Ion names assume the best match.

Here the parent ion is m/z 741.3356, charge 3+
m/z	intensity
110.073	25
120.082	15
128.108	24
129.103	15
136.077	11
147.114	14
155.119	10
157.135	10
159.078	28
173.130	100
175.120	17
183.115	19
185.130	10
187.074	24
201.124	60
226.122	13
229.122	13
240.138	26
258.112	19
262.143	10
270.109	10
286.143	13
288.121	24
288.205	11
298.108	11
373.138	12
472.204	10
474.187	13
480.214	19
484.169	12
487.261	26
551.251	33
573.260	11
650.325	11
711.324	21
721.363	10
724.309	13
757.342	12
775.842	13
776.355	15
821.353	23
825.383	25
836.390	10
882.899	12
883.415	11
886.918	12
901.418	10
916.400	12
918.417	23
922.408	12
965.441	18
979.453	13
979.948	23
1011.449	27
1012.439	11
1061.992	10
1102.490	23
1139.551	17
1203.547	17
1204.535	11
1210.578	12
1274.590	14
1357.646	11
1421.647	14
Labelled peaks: 110.073 (immonium H), 120.082 (immonium F), 129.103 (y1-H2O), 147.114 (y1), 159.078 (int(TG)), 173.130 (a2), 183.115 (b2-H2O), 187.074 (int(GE)), 201.124 (b2), 229.122 (int(VE)), 240.138 (b3-H2O), 258.112 (int(GEA)), 262.143 (y2), 270.109 (int(TGE-H2O)), 286.143 (int(ADV)), 288.121 (int(TGE)), 373.138 (int(GEAD)), 480.214 (y4), 551.251 (y5), 573.260 (b6), 650.325 (y6), 711.324 (y13²⁺), 721.363 (y7), 775.842 (y14²⁺), 825.383 (y15²⁺), 836.390 (y8), 882.899 (y16²⁺), 918.417 (y17²⁺), 965.441 (y9), 979.453 (y19-CH4SO²⁺), 979.948 (y19-CH4SO²⁺ 13C), 1011.449 (y19²⁺), 1061.992 (y20²⁺), 1102.490 (y10), 1203.547 (y11), 1210.578 (y12-CH4SO), 1274.590 (y12), 1357.646 (y13-CH4SO), 1421.647 (y13)
ID: VTGEADVEFATHEDAVAAM[Oxidation]S[Formyl]K [0.90]
Molecular formula: C93H144N24O37S
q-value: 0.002
From protein: Heterogeneous nuclear ribonucleoprotein H (HNRNPH1, P31943)
Position in protein: 327-347
Protein's organism: Homo sapiens
Neutral mass: 2220.985 Da

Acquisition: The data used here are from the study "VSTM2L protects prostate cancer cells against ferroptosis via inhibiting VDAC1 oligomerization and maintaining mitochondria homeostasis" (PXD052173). In terms of species, the sample is from Homo sapiens. Sample conditions: strain: LNCaP; material: cells; health: prostate cancer; genotype: overexpression of 3xFlag-VSTM2L; treatment: anti-Flag pull-down of VSTM2L; extract: anti-Flag immunoprecipitate, gel bands. Proteolysis was carried out with trypsin. Measured on Q Exactive HF (HCD).